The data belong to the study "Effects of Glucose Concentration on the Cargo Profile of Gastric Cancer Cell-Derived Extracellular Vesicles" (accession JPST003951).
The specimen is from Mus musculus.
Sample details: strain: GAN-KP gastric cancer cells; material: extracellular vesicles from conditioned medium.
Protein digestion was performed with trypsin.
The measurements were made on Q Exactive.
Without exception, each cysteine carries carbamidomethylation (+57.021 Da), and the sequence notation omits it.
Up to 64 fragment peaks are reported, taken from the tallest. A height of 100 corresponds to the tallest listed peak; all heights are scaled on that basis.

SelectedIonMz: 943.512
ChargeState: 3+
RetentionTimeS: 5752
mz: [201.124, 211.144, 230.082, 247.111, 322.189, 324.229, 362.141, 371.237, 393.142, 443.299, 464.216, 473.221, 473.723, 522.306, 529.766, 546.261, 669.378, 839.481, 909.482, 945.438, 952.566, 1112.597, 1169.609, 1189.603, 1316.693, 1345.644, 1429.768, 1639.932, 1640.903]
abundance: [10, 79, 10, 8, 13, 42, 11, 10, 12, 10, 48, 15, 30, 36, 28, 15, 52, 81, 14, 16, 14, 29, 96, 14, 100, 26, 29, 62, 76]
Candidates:
* VM(ox)DLASQTTILPLLFGCLGIFSLFR | high
Molecular formula: C131H210N30O35S2; Theoretical neutral mass: 2827.5016 Da; Share of listed intensity explained: 72%; Bond coverage: 13 of 24; Observed mass: 2827.514 Da; Order taken from the database: V1-M2, L4-A5, S6-L11, P12-L13, G19-I20, S22-L23, F24-R25
Peak identities: 201.124 -> internal SL; 211.144 -> internal LP; 247.111 -> b2; 322.189 -> y2; 324.229 -> internal ILP; 362.141 -> b3; 522.306 -> y4; 546.261 -> b5; 669.378 -> y5; 839.481 -> y7; 945.438 -> b9-18; 952.566 -> y8; 1112.597 -> y9; 1169.609 -> y10; 1189.603 -> b11; 1316.693 -> y11; 1429.768 -> y12; 1639.932 -> y14